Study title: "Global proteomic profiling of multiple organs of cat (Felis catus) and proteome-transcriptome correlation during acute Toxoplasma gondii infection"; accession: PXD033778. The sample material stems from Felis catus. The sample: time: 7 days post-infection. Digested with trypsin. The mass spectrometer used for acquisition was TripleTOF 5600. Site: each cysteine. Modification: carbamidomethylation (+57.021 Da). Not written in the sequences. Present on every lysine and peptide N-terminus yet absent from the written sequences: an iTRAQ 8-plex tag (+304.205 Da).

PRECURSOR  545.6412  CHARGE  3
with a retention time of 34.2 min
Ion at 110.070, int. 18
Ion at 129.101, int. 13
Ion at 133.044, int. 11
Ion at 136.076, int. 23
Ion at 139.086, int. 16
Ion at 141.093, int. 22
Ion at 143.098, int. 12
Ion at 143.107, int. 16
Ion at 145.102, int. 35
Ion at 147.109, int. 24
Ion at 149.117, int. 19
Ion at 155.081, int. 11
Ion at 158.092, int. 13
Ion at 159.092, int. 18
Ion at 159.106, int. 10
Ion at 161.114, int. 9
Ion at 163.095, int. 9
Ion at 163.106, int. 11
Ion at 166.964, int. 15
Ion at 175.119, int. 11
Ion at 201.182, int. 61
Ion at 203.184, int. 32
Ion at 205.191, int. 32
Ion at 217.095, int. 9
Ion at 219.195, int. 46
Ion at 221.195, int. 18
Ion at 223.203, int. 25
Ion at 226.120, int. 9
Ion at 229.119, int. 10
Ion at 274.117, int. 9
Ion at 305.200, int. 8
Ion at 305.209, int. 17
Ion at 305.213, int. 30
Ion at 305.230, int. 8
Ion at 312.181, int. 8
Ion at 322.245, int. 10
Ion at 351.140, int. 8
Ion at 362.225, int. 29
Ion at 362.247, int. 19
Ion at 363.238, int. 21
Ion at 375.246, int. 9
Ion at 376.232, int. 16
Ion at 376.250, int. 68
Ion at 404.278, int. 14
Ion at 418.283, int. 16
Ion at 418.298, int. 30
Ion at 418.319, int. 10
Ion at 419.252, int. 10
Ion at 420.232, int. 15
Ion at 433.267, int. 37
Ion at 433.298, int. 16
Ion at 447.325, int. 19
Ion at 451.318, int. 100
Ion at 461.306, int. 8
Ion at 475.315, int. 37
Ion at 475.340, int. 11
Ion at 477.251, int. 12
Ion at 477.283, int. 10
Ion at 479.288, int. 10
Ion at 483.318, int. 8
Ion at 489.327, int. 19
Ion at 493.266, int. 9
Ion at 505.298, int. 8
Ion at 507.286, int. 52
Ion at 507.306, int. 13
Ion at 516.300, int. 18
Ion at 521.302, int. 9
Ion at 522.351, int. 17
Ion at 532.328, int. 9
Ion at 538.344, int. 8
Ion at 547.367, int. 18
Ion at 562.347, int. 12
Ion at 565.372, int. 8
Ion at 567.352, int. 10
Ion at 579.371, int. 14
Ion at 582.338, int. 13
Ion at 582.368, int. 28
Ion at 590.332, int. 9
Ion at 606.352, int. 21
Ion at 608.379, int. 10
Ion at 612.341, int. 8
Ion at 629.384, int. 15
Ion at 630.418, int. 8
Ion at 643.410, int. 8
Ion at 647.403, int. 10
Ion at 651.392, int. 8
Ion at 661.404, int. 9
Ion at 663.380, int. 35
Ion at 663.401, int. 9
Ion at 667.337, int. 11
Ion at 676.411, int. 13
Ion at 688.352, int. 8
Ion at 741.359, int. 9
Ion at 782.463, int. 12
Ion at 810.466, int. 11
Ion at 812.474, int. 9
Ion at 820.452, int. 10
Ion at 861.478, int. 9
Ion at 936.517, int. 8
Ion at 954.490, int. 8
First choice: AMVGFSGVMK
Certainty: confident, 99%
PTMs: only the fixed ones
Chemical formula: C59[13C]14H123N17[15N]2O18S2
Error: -7.8 ppm
Intensity explained: 21%
Backbone bonds with an ion: 7 of 9
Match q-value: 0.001
Organism: Felis catus
Order not fixed by the main ion series: F5-G7
Matched peaks:
mz,ion
451.32,y1
376.25,b1
507.29,b2
663.38,b4
305.21,tag ion
582.37,y2
606.35,b3
479.29,a2
954.49,b7